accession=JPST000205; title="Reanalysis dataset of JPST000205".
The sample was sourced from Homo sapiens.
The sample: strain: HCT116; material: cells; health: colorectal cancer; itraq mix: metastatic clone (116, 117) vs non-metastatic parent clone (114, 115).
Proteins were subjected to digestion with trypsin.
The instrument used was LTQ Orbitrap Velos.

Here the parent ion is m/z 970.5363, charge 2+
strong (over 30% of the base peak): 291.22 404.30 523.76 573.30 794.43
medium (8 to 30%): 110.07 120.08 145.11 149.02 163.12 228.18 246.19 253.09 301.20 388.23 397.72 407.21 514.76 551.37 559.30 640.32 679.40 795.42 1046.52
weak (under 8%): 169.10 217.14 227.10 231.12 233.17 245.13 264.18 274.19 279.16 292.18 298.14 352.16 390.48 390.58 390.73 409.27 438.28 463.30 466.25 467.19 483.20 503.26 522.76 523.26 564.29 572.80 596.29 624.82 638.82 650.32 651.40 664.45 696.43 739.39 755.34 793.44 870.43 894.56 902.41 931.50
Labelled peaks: 291.22 y1 +K[iTRAQ4plex], 404.30 y2 +L, 551.37 y3 +F, 664.45 y4 +L, 894.56 y6 +VM, 292.18 b1 +[iTRAQ4plex]-F, 407.21 b2 +D, 679.40 b3 +K[iTRAQ4plex], 794.43 b4 +D, 1046.52 b6 +HD, 523.76 b6^2, 573.30 b7^2 +V, 638.82 b8^2 +M, 274.19 y1-NH3, 514.76 b6-H2O^2, 564.29 b7-H2O^2, 264.18 a1, 651.40 a3, 217.14 internal-ML-CO, 231.12 internal-VM, 245.13 internal-ML, 253.09 internal-DH, 352.16 internal-HDV, 388.23 internal-DK[iTRAQ4plex], 467.19 internal-DHDV, 483.20 internal-HDVM, 503.26 internal-DK[iTRAQ4plex]D, 640.32 internal-DK[iTRAQ4plex]DH, 110.07 H immonium, 120.08 F immonium, 145.11 tag ion, 795.42 b4 13C
Sequence: [iTRAQ4plex]-FDK[iTRAQ4plex]DHDVMLFLK[iTRAQ4plex] (confident, 99%)
Mods: an iTRAQ 4-plex tag on the N-terminus, an iTRAQ 4-plex tag on K3 and an iTRAQ 4-plex tag on K12
Chemical formula: C82[13C]9H142N19[15N]3O22S
Theoretical neutral mass: 1939.0603 Da
Precursor mass error: -1.1 ppm
Intensity explained: 73%
Protein: Ubiquitin carboxyl-terminal hydrolase 7 (USP7, Q93009)
Protein positions: 679-690
Residues whose order the peaks leave open: H5-D6